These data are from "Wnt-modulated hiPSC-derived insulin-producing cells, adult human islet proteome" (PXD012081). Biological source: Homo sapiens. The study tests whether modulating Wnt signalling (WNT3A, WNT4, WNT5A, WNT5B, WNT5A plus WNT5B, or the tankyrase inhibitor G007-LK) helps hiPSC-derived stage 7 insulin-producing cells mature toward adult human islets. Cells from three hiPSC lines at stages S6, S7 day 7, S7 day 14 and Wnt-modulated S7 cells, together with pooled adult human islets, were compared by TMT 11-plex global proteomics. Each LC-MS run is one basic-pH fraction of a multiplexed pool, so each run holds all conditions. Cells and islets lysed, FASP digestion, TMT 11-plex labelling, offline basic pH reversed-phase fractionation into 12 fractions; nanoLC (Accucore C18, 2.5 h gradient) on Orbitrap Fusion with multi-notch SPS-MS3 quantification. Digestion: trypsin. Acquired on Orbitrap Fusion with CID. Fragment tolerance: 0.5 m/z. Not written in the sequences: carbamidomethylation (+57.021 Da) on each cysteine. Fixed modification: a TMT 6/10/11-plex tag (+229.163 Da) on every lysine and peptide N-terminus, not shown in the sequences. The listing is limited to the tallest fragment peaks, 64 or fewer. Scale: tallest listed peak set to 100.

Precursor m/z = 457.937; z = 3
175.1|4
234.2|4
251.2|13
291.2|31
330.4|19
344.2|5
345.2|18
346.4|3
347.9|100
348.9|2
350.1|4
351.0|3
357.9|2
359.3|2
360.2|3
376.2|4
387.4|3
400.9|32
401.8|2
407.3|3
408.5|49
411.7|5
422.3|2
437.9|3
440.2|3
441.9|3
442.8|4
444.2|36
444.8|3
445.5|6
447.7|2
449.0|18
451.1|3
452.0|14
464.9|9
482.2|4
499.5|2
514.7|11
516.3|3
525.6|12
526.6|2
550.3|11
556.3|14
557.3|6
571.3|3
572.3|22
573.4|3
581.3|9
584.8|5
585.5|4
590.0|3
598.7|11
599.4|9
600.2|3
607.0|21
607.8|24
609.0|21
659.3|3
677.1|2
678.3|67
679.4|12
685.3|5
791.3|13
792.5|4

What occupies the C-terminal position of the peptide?
Residue: arginine (R).

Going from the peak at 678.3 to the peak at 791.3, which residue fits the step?
The distance between the peaks is 113.0, which fits the residue mass of leucine or isoleucine (L/I), 113.1.

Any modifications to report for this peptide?
No, there is none to report.

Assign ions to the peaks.
- 175.1: y1
- 345.2: y3
- 444.2: y4
- 581.3: y5
- 291.2: y5^2
- 347.9: y6^2
- 678.3: b4
- 791.3: b5
- 464.9: b6^2
- 514.7: b7^2
- 599.4: b9^2
- 452.0: precursor-H2O^3
- 679.4: b4+i

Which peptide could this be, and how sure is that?
GIYDIHVGLR (good, 95%)

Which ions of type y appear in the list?
y1, y3, y4, y5 and y6.

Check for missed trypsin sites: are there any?
No site was missed.

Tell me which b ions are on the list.
b4, b5, b6, b7 and b9.

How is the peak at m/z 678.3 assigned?
m/z 678.3 is assigned as b4, that is, the first 4 residues (GIYD), charge 1+.